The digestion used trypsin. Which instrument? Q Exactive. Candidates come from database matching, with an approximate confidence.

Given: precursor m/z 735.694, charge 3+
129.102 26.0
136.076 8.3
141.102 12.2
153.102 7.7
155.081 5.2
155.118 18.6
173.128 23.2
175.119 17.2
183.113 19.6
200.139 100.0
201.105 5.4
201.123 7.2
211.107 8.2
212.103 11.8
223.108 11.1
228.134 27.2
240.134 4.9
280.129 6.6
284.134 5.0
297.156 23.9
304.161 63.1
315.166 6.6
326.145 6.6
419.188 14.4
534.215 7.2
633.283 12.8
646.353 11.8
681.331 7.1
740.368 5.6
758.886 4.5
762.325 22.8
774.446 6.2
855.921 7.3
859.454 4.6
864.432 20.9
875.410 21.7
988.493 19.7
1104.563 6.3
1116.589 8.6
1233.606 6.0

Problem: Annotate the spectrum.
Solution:
m/z 175.12: y1
m/z 304.16: y2
m/z 419.19: y3
m/z 534.22: y4
m/z 633.28: y5
m/z 762.33: y6
m/z 875.41: y7
m/z 988.49: y8
m/z 1116.59: y9
m/z 758.89: y13²⁺
m/z 864.43: y15²⁺
m/z 228.13: b2
m/z 315.17: b3
m/z 855.92: y15-NH3²⁺
m/z 211.11: b2-NH3
m/z 297.16: b3-H2O
m/z 200.14: a2
m/z 173.13: internal IS-CO
m/z 183.11: internal IS-H2O
m/z 201.12: internal IS
m/z 212.10: internal PN
m/z 326.15: internal PNN
m/z 136.08: imm. Y

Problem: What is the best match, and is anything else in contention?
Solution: NISYPNNGTQKLIEVDDER (high, 99%)

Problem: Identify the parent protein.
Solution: 40S ribosomal protein S6 (AA0117_g8702, A0A4Q4NB58, Alternaria alternata), residues 4 to 22 (shared; other genes: 1).